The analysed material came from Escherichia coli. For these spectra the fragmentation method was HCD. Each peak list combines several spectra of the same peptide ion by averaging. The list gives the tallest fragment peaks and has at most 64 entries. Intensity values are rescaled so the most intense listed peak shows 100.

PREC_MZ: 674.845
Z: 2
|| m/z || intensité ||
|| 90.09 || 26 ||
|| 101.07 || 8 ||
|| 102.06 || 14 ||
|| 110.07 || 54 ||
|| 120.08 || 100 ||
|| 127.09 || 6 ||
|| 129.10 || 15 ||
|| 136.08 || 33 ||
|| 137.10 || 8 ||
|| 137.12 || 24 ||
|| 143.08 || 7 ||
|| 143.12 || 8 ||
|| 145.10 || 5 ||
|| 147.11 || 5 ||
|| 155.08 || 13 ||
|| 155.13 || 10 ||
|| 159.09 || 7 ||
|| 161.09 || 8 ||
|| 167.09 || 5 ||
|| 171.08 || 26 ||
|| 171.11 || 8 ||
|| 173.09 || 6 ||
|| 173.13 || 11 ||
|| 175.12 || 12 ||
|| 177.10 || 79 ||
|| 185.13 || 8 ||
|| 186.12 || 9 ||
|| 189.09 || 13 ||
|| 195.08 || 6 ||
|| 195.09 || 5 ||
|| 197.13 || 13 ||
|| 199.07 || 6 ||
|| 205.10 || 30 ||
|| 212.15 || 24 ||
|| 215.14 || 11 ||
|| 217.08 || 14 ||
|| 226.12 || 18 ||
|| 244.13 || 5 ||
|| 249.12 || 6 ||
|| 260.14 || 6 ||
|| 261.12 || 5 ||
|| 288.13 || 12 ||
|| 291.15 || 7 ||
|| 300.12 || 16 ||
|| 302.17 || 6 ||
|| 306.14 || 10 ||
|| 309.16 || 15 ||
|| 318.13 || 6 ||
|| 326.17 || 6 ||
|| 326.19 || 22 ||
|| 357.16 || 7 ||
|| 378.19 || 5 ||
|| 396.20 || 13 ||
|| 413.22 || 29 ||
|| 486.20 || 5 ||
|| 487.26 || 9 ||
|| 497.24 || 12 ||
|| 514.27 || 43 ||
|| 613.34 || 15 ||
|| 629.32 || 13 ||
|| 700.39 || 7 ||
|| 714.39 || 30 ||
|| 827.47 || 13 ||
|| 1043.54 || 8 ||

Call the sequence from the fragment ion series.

Precursor (2+) at m/z 674.845: neutral mass 1347.675 Da.

y series (read from the C-terminus; start 19.018, water plus a proton):
y1 155.13: +136.11 = K(+8.01)
y2 212.15: +57.02 = G
y3 326.19: +114.04 = N
y4 413.22: +87.03 = S
y5 514.27: +101.05 = T
y6 613.34: +99.07 = V
y7 714.39: +101.05 = T
y8 827.47: +113.08 = L/I
y10 1043.54: +216.07 = a gap, perhaps D + T, or E + S
From the last y ion to the whole peptide (MH+): 305.14 = a stretch of undetermined residues

From the N-terminus, the b series, with one proton (1.007) as its origin:
b2 205.10: +204.09 = a gap, perhaps F + G
b3 306.14: +101.04 = T

That gives [gap 204.09]T[gap 216.07]LTVTSNGK[Label:13C(6)15N(2)]; these steps do not settle the rest. L = Leu or Ile.

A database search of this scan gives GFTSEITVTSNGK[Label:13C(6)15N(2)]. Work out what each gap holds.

The gap of 204.09 is GF, calculated 204.090.
The gap of 216.07 is SE, calculated 216.075.
Calculated mass 1347.676 Da; observed 1347.675 Da.

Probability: 0.99
Fragment annotation: 120.08 imm. F, 177.10 a(2), 514.27 y(5), 205.10 b(2), 714.39 y(7), 413.22 y(4), 171.08 internal TS-H2O, 212.15 y(2), 137.12 y(1)-H2O, 326.19 y(3), 300.12 internal TSE-H2O, 613.34 y(6), 309.16 y(3)-NH3, 217.08 internal SE, 102.06 imm. E, 396.20 y(4)-NH3, 827.47 y(8), 189.09 internal TS, 197.13 internal IT-H2O, 497.24 y(5)-NH3, 288.13 b(3)-H2O, 215.14 internal IT, 155.13 y(1), 306.14 b(3), 1043.54 y(10), 161.09 internal TS-CO, 199.07 internal SE-H2O, 318.13 internal TSE, 302.17 internal TVT, 249.12 internal FT